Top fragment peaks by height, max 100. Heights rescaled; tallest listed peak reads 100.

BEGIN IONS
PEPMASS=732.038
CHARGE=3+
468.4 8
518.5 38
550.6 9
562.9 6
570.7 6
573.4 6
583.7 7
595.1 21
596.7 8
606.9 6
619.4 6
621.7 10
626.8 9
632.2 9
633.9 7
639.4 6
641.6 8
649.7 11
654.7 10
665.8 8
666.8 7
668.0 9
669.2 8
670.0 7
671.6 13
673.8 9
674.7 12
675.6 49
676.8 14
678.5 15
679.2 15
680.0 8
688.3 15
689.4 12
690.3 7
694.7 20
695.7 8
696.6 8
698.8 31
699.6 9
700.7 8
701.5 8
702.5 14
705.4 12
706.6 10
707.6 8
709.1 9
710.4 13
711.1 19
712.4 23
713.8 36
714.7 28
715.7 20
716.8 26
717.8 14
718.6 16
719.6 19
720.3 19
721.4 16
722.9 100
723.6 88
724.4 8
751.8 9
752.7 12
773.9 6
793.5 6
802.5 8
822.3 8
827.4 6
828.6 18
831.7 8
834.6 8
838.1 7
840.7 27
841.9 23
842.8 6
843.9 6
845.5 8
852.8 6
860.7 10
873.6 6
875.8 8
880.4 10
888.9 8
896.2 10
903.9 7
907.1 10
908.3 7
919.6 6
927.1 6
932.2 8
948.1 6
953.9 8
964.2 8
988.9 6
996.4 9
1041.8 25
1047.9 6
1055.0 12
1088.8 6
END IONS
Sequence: LGPDESEQGQVTIGETIVHGK (probable)
Mods: none | Monoisotopic mass: 2193.0913 Da | Backbone bonds with an ion: 2 of 20 | Precursor neutral mass: 2193.092 Da | Residues the ladder does not order: L1-G2, P3-G9, Q10-K21
Peak assignments: 641.6 [y12++] | 675.6 [y19+++]

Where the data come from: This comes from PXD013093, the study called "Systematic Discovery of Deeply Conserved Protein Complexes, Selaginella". organism=Selaginella moellendorffii. Sample details: run type: fraction series; material: green tissue; extract: native protein extract, size exclusion chromatography; fraction: SEC fraction 06. The digesting enzyme was trypsin. The instrument used was Orbitrap Fusion Lumos. MS2 resolution: low (0.5 m/z tolerance).